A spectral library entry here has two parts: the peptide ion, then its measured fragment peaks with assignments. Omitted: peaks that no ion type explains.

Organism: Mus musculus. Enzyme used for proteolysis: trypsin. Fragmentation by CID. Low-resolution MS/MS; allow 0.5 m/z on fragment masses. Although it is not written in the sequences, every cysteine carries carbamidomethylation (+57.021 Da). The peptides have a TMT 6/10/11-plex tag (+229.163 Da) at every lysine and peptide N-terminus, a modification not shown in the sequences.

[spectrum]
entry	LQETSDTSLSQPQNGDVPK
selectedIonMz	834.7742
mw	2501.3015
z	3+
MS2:
376.21 Th / 6 [y1]
473.15 Th / 80 [y2]
474.03 Th / 26 [y2 M+1]
542.33 Th / 57 [y8^2+]
593.86 Th / 34 [b9-H2O^2+]
603.15 Th / 8 [b9^2+]
606.21 Th / 6 [y9^2+]
637.25 Th / 9 [b10-H2O^2+]
649.58 Th / 5 [y10^2+]
701.28 Th / 8 [b4]
710.28 Th / 6 [b11^2+]
800.08 Th / 13 [y13^2+]
823.22 Th / 8 [b13^2+]
908.43 Th / 7 [b15^2+]
1015.77 Th / 100 [b17^2+]
1083.33 Th / 26 [y8]
1084.37 Th / 15 [y8 M+1]
1204.40 Th / 6 [b9]
1205.32 Th / 5 [b9 M+1]
1419.46 Th / 25 [b11]
Conf.: near certain

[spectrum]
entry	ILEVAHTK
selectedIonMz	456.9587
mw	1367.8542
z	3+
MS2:
307.77 Th / 9 [y3^2+]
376.21 Th / 9 [y1]
377.26 Th / 1 [y1 M+1]
392.78 Th / 6 [y5^2+]
446.95 Th / 12 [b6^2+]
450.96 Th / 100 [precursor-H2O^3+]
477.23 Th / 16 [y2]
478.24 Th / 2 [y2 M+1]
585.20 Th / 7 [b3]
586.25 Th / 3 [b3 M+1]
614.19 Th / 3 [y3]
684.24 Th / 4 [b4]
755.25 Th / 12 [b5]
756.36 Th / 4 [b5 M+1]
Conf.: near certain

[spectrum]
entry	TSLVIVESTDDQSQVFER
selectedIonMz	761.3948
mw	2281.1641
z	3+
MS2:
304.08 Th / 8 [y2]
433.10 Th / 3 [y3-H2O]
451.11 Th / 36 [y3]
452.09 Th / 11 [y3 M+1]
531.26 Th / 3 [b3]
550.14 Th / 17 [y4]
551.16 Th / 6 [y4 M+1]
562.27 Th / 3 [y9^2+]
630.12 Th / 8 [b4]
631.14 Th / 3 [b4 M+1]
678.10 Th / 9 [y5]
679.16 Th / 3 [y5 M+1]
743.33 Th / 18 [b5]
744.23 Th / 7 [b5 M+1]
765.16 Th / 9 [y6]
766.17 Th / 4 [y6 M+1]
802.70 Th / 10 [b13^2+]
842.30 Th / 14 [b6]
843.35 Th / 7 [b6 M+1]
857.99 Th / 8 [b14-H2O^2+]
916.62 Th / 100 [b15^2+]
971.29 Th / 9 [b7]
990.22 Th / 26 [y8-H2O or b16^2+]
1008.18 Th / 4 [y8]
Conf.: near certain

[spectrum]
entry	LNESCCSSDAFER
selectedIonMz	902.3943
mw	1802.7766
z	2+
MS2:
315.38 Th / 2 [a1]
343.30 Th / 7 [b1]
434.26 Th / 2 [y3-NH3]
451.33 Th / 2 [y3]
457.35 Th / 7 [b2]
504.26 Th / 2 [y4-H2O]
522.17 Th / 69 [y4]
522.99 Th / 5 [y4 M+1]
558.35 Th / 6 [a3]
586.33 Th / 17 [b3]
637.20 Th / 3 [y5]
673.35 Th / 7 [b4]
724.28 Th / 3 [y6]
833.36 Th / 7 [b5]
893.69 Th / 75 [precursor-H2O^2+]
971.27 Th / 4 [y8]
993.36 Th / 7 [b6]
1080.29 Th / 3 [b7]
1131.29 Th / 6 [y9]
1167.35 Th / 4 [b8]
1218.49 Th / 25 [y10]
1265.46 Th / 3 [b9-NH3]
1282.59 Th / 100 [b9]
1347.66 Th / 8 [y11]
1353.68 Th / 13 [b10]
1461.62 Th / 22 [y12]
1500.59 Th / 7 [b11]
1629.61 Th / 18 [b12]
1630.60 Th / 3 [b12 M+1]
Conf.: near certain

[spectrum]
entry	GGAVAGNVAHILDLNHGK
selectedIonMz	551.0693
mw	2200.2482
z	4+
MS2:
376.12 Th / 67 [y1]
588.81 Th / 26 [b11^2+]
638.48 Th / 100 [y9^2+]
673.80 Th / 37 [y10^2+]
702.79 Th / 78 [b13^2+]
Conf.: near certain

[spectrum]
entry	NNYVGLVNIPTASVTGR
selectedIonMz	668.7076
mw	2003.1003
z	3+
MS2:
333.10 Th / 3 [y3]
394.88 Th / 13 [y8^2+]
451.31 Th / 2 [y9^2+]
495.30 Th / 12 [b7^2+]
519.08 Th / 2 [y5]
552.35 Th / 13 [b8^2+]
608.98 Th / 100 [b9^2+]
642.59 Th / 3 [y13^2+]
777.24 Th / 2 [b5]
788.19 Th / 42 [y8]
789.20 Th / 16 [y8 M+1]
890.25 Th / 3 [b6]
891.23 Th / 2 [b6 M+1]
901.38 Th / 2 [y9]
989.40 Th / 3 [b7]
1015.28 Th / 4 [y10]
1216.39 Th / 3 [b9]
1217.48 Th / 3 [b9 M+1]
Conf.: near certain